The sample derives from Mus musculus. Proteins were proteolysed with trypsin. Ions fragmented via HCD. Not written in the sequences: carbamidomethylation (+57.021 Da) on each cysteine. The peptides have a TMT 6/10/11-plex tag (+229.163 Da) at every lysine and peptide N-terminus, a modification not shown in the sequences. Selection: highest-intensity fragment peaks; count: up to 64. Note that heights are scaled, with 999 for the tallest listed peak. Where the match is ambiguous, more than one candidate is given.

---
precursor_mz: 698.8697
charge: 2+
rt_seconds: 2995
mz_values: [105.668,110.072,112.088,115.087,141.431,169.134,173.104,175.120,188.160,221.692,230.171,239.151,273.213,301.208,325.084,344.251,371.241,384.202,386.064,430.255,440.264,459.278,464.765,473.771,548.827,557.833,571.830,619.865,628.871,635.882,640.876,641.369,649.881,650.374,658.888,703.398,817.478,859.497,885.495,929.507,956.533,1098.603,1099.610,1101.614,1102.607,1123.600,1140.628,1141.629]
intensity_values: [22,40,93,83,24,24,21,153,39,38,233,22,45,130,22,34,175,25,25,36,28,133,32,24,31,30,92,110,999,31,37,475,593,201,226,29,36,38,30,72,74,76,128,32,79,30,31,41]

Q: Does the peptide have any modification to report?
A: Yes, specifically phosphorylation on S7.

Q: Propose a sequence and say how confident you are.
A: AASPFRS[Phospho]PVR
Conf.: 99%
Alternatives: -

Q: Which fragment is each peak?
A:
- immonium R-17, 112.088
- y1, 175.120
- whole tag, 230.171
- a1, 273.213
- b1, 301.208
- a2, 344.251
- y3, 371.241
- b6^2+, 430.255
- y4-98, 440.264
- b3, 459.278
- b7-98^2+, 464.765
- precursor-98^2+, 649.881
- b5, 703.398
- b6, 859.497

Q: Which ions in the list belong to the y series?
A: y1 and y3.